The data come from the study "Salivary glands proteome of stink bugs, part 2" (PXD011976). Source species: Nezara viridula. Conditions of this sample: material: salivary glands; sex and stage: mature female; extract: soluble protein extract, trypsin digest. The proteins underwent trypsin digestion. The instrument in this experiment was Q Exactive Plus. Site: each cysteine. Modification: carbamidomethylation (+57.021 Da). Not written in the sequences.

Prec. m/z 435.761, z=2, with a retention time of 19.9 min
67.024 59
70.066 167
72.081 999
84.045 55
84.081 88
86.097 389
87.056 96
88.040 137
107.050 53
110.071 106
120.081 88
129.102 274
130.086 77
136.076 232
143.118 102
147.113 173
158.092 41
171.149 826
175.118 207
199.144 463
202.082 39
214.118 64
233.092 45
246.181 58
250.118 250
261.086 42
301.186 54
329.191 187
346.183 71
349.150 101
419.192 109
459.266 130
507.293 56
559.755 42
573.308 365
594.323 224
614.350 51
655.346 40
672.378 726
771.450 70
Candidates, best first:
1. VVVNLNGR: 99%
Modifications: none
Formula: C37H67N13O11
Theoretical neutral mass: 869.5083 Da
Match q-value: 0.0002
Order not shown by the fragments: N6-G7
What each peak is: 72.081: imm(V); 171.149: a2; 672.378: y6; 199.144: b2; 86.097: imm(L/I); 573.308: y5; 175.118: y1; 459.266: y4; 87.056: imm(N); 346.183: y3; 771.450: y7; 214.118: int VN; 158.092: y1-NH3; 655.346: y6-NH3